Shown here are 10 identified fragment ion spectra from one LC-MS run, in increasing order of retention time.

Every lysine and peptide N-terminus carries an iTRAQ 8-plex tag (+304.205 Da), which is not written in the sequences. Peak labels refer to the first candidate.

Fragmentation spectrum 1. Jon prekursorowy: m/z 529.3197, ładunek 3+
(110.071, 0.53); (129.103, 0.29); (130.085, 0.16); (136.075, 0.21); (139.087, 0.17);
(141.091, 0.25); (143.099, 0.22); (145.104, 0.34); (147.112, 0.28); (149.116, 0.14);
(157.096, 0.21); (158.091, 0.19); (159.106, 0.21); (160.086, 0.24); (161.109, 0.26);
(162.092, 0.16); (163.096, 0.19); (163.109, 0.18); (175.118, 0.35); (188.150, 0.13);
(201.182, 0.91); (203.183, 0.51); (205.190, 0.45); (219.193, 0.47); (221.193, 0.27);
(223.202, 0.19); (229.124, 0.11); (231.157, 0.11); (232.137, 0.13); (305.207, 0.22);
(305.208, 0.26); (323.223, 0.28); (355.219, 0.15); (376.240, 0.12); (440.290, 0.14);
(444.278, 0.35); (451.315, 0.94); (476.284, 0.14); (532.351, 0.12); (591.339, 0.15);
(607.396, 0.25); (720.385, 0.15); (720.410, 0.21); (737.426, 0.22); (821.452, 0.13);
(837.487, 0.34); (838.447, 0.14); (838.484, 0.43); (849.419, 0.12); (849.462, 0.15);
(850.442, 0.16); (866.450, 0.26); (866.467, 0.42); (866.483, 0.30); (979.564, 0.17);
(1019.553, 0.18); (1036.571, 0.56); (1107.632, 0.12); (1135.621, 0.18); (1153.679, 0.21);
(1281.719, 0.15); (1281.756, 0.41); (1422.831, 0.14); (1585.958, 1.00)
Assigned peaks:
451.315 → y1+ +K
231.157 → b1++ +R
737.426 → b3+ +FE
866.467 → b4+ +E
979.564 → b5+ +L
1036.571 → b6+ +G
1135.621 → b7+ +V
1107.632 → y7-H2O+
720.410 → b3-NH3+
1019.553 → b6-NH3+
1585.958 → prec+
Sequence: RFEELGVK [99%]
Monoisotopic mass: 1584.9449 Da
Matched intensity: 24%

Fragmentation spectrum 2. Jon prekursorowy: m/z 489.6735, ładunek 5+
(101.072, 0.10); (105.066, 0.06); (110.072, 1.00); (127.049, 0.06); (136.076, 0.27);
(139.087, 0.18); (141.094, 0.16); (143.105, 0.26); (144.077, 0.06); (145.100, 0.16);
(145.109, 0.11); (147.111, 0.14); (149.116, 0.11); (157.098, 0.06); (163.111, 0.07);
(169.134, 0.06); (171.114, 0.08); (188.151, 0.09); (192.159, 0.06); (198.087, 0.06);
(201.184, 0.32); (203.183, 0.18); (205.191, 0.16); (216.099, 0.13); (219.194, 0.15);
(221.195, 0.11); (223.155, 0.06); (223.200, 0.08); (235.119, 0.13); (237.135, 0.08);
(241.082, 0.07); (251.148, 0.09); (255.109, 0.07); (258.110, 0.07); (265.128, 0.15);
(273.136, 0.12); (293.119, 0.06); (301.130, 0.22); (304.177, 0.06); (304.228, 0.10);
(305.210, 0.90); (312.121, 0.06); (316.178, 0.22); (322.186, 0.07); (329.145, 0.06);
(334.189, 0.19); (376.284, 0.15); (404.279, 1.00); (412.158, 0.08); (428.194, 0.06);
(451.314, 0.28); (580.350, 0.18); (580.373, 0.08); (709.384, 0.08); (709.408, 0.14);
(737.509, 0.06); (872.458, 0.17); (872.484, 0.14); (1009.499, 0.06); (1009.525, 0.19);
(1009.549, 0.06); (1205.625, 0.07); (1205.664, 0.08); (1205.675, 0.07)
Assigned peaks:
451.314 → y1+ +K
580.350 → y2+ +E
709.408 → y3+ +E
872.458 → y4+ +Y
1009.525 → y5+ +H
1205.664 → y7+ +PV
404.279 → b1+ +V
376.284 → a1+
322.186 → int ALH
329.145 → int QEA
334.189 → int HPV
110.072 → immonium H
136.076 → immonium Y
305.210 → cleaved tag
Sequence: VLGSQEALHPVHYEEK [90%]
Monoisotopic mass: 2443.3321 Da
Matched intensity: 47%

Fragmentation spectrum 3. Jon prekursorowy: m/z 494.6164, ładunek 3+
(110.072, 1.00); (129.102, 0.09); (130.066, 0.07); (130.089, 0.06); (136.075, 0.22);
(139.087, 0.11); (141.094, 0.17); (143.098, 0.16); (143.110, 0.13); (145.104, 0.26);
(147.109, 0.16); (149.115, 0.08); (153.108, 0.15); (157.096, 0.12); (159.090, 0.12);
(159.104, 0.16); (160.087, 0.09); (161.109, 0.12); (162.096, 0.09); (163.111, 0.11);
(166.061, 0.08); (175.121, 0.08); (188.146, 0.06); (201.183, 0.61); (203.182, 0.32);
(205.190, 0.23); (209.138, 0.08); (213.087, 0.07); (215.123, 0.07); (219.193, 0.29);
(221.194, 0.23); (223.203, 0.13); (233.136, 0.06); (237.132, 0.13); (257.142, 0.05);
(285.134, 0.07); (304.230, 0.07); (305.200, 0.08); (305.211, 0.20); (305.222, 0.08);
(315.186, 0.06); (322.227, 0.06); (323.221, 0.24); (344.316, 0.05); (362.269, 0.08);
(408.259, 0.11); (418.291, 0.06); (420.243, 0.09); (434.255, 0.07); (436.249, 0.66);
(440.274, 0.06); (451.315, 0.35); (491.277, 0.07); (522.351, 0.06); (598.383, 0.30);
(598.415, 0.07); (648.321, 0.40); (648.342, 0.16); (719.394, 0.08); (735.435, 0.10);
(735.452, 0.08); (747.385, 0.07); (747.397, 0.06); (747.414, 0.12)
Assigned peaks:
451.315 → y1+ +K
598.383 → y2+ +F
735.452 → y3+ +H
436.249 → b1+ +M
648.321 → b3+ +PD
747.397 → b4+ +V
408.259 → a1+
110.072 → immonium H
305.211 → cleaved tag
Sequence: MPDVHFK [99%]
Monoisotopic mass: 1480.8322 Da
Matched intensity: 32%

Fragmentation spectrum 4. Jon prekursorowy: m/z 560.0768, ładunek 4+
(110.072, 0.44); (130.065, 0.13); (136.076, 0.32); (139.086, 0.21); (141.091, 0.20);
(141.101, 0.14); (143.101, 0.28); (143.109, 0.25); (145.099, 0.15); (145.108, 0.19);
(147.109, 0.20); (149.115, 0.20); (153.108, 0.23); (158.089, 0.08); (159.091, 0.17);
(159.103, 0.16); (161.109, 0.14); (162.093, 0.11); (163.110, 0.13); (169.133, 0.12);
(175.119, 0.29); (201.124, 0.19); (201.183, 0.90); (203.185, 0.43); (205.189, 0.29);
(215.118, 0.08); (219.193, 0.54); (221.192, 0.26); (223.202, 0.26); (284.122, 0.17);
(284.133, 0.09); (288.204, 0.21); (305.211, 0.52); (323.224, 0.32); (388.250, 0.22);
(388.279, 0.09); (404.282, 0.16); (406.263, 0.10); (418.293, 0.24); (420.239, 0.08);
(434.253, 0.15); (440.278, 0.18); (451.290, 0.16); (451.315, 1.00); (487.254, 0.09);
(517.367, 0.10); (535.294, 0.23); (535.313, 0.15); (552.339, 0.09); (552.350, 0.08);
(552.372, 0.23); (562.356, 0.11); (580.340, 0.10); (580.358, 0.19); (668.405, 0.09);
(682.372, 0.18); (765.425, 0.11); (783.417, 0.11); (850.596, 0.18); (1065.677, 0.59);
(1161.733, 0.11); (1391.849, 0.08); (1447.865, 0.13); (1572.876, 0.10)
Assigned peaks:
451.315 → y1+ +K
552.372 → y2+ +T
406.263 → b1+ +T
535.294 → b2+ +E
682.372 → b3+ +F
783.417 → b4+ +T
1572.876 → b8+
305.211 → cleaved tag
Sequence: TEFTLKEDLTK [90%]
Monoisotopic mass: 2236.3083 Da
Matched intensity: 18%

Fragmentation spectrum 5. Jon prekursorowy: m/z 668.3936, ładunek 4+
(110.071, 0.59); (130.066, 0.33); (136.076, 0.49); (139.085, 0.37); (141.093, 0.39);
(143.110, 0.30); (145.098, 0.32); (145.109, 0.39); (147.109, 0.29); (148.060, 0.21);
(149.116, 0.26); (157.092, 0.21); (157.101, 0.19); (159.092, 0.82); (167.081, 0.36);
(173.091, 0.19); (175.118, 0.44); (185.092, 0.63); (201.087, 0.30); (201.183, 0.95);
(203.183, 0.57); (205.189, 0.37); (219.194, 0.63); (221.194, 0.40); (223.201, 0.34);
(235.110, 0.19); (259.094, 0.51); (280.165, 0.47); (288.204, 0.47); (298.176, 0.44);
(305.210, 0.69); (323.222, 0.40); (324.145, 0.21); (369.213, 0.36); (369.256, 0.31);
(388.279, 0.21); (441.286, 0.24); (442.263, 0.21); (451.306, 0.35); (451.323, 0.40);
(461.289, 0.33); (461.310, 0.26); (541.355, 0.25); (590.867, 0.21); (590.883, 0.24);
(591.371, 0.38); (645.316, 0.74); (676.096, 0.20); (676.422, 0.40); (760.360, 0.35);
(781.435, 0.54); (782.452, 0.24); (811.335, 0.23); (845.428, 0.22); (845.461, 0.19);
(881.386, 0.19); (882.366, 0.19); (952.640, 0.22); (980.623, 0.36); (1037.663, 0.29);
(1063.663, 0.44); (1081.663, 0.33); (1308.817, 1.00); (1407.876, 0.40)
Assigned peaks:
148.060 → y1+ +E
645.316 → y6+
369.256 → b1++ +K
441.286 → b3++ +SG
980.623 → b4+ +V
1081.663 → b5+ +T
541.355 → b5++
590.883 → b6++ +V
1308.817 → b7+ +Q
1407.876 → b8+ +V
676.096 → b10+++ +WK
259.094 → y2-H2O+
1063.663 → b5-H2O+
952.640 → a4+
280.165 → int PSI-H2O
298.176 → int PSI
369.213 → int PSIA
159.092 → immonium W
305.210 → cleaved tag
Sequence: KSGVTVQVWKPSIAEE [99%]
Monoisotopic mass: 2669.5520 Da
Matched intensity: 34%

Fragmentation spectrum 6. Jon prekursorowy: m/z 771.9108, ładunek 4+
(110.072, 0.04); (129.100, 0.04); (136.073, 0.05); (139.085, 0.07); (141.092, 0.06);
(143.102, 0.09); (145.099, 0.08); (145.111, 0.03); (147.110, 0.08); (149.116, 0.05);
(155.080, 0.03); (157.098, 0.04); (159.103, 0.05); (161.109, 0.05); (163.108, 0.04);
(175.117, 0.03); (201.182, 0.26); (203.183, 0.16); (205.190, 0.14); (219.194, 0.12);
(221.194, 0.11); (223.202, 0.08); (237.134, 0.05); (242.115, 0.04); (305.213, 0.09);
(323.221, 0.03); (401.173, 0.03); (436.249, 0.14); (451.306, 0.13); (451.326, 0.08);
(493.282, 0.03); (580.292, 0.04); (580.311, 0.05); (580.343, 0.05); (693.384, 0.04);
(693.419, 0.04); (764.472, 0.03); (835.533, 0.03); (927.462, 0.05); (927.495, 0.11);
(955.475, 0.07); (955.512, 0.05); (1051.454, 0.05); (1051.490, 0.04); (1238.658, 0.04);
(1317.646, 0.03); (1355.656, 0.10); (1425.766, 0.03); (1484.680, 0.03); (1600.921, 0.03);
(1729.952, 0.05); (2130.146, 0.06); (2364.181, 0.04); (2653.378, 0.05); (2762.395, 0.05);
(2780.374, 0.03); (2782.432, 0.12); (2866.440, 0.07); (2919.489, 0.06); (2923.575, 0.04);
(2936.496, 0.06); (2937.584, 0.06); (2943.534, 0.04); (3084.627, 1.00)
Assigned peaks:
451.326 → y1+ +K
764.472 → y4+ +ALE
835.533 → y5+ +A
1600.921 → y13+
1729.952 → y14+ +E
2130.146 → y17+ +RED
436.249 → b1+ +M
493.282 → b2+ +G
580.311 → b3+ +S
693.384 → b4+ +I
955.475 → b6+ +FD
1355.656 → b9+ +RED
1484.680 → b10+ +E
1317.646 → b22++
305.213 → cleaved tag
Sequence: MGSIFDREDEASPRPGSLAALEK [90%]
Monoisotopic mass: 3083.6171 Da
Matched intensity: 18%

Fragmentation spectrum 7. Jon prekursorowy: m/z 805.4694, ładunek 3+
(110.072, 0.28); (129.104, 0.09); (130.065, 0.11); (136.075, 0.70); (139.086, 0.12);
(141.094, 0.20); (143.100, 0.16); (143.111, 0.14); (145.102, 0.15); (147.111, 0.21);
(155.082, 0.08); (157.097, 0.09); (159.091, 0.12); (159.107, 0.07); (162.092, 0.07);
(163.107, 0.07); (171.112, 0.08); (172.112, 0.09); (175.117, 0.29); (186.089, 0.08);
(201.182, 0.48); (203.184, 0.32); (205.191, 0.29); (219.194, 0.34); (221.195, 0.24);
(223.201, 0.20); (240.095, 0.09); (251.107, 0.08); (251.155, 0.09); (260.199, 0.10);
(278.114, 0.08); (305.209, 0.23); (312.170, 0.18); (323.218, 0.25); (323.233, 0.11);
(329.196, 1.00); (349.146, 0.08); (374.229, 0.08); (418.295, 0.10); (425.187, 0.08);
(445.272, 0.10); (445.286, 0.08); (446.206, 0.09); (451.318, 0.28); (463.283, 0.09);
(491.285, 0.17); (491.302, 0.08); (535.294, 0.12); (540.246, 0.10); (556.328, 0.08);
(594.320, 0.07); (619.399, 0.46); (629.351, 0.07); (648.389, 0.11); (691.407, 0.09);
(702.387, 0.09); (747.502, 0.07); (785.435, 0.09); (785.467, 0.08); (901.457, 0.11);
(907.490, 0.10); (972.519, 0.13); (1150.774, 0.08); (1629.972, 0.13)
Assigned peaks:
451.318 → y1+ +K
619.399 → y3+ +PA
1150.774 → y5+ +VK
491.285 → b1+ +W
691.407 → b3+ +LS
907.490 → b5+ +SE
159.091 → immonium W
Sequence: WLSSEIEDVKPAK [90%]
Monoisotopic mass: 2413.3985 Da
Matched intensity: 12%

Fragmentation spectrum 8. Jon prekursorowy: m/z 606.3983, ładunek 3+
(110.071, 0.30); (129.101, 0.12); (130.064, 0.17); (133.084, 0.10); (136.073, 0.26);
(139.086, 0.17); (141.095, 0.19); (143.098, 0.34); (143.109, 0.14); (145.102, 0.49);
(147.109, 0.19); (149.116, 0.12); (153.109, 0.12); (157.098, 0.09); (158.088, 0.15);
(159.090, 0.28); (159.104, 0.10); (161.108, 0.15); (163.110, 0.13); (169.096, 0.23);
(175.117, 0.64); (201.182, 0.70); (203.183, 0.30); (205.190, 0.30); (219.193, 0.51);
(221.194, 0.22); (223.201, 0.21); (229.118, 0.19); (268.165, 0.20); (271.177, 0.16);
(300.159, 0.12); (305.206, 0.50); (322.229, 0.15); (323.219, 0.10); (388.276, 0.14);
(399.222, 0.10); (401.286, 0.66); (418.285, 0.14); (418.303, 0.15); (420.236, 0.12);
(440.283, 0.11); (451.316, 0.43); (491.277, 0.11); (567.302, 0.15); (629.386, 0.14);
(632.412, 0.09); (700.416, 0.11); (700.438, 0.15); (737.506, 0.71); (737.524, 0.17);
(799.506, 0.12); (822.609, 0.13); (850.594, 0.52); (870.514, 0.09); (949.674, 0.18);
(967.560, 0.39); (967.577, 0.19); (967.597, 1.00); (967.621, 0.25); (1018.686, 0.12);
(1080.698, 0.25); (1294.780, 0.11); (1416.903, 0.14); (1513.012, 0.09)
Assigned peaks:
175.117 → y1+ +R
401.286 → y3+ +LL
629.386 → y5+ +LD
700.438 → y6+ +A
799.506 → y7+ +V
967.597 → y9+ +PA
1080.698 → y10+ +L
737.506 → b1+ +K
850.594 → b2+ +L
1018.686 → b4+ +PA
1416.903 → b8+
271.177 → y2-NH3+
822.609 → a2+
268.165 → int PAV
399.222 → int VALD
Sequence: KLPAVALDLLR [99%]
Monoisotopic mass: 1816.1760 Da
Matched intensity: 33%

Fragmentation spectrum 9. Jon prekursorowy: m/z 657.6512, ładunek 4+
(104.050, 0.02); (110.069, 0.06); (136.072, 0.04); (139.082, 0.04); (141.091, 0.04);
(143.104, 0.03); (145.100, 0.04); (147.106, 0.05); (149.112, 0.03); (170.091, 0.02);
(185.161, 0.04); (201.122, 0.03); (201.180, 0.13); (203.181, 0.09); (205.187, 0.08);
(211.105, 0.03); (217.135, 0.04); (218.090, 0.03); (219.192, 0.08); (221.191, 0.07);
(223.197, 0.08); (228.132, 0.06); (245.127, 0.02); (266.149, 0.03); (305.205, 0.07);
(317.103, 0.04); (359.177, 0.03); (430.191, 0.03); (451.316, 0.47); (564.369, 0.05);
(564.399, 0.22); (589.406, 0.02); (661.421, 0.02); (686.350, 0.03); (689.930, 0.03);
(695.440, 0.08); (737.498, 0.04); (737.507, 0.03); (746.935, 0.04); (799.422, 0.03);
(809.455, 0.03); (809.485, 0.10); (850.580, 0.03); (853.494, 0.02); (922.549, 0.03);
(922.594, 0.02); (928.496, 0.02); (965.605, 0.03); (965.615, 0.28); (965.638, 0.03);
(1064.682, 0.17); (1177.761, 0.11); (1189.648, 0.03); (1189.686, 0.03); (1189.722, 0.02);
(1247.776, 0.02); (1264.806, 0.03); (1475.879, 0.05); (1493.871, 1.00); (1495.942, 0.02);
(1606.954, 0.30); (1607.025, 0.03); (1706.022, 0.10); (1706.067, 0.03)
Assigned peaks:
451.316 → y1+ +K
564.399 → y2+ +L
695.440 → y3+ +M
809.485 → y4+ +N
922.549 → y5+ +I
737.507 → b1+ +K
850.580 → b2+ +L
965.615 → b3+ +D
1064.682 → b4+ +V
1177.761 → b5+ +L
1264.806 → b6+ +S
689.930 → b7++ +N
1493.871 → b8+ +D
1606.954 → b9+ +L
1706.022 → b10+ +V
1247.776 → b6-NH3+
1475.879 → b8-H2O+
201.122 → int LS
228.132 → int IN
430.191 → int LSND
104.050 → immonium M
Sequence: KLDVLSNDLVINMLK [99%]
Monoisotopic mass: 2626.5860 Da
Matched intensity: 64%

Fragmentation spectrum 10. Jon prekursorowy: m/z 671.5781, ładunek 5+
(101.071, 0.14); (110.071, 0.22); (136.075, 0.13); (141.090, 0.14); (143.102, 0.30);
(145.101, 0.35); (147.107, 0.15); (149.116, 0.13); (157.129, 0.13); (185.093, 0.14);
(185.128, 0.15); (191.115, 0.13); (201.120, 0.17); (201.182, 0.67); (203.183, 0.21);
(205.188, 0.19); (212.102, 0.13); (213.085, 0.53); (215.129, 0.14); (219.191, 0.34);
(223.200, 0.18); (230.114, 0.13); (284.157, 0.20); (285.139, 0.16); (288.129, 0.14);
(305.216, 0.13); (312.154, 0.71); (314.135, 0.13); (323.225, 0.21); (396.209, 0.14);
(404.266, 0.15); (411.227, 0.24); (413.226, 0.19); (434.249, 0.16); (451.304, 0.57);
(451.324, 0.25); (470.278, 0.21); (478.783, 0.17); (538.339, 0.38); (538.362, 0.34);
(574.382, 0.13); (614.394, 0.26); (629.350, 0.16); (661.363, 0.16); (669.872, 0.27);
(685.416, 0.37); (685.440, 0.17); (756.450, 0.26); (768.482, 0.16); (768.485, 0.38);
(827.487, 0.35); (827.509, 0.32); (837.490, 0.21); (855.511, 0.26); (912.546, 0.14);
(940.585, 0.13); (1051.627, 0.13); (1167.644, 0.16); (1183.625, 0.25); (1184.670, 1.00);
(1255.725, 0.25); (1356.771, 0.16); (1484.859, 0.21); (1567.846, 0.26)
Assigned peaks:
451.324 → y1+ +K
538.339 → y2+ +S
685.416 → y3+ +F
756.450 → y4+ +A
827.487 → y5+ +A
940.585 → y6+ +L
768.482 → b4+
855.511 → b5+ +S
478.783 → b6++ +T
1184.670 → b8+ +ID
1255.725 → b9+ +A
1356.771 → b10+ +T
614.394 → b3-NH3+
837.490 → b5-H2O+
470.278 → b6-NH3++
1051.627 → b7-H2O+
1167.644 → b8-NH3+
669.872 → b10-H2O++
1567.846 → b12-H2O+
312.154 → int PDV
314.135 → int TPD
411.227 → int PDVV
101.071 → immonium Q
110.071 → immonium H
Sequence: RGIHSTIDATQTPDVVFASILAAFSK [90%]
Monoisotopic mass: 3352.8604 Da
Matched intensity: 43%

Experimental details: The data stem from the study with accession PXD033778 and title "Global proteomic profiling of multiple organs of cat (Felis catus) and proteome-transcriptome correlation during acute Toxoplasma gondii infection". Sample organism: Felis catus. Recorded for this sample: time: 7 days post-infection. Digestion protease: trypsin. Analysis was carried out on TripleTOF 5600.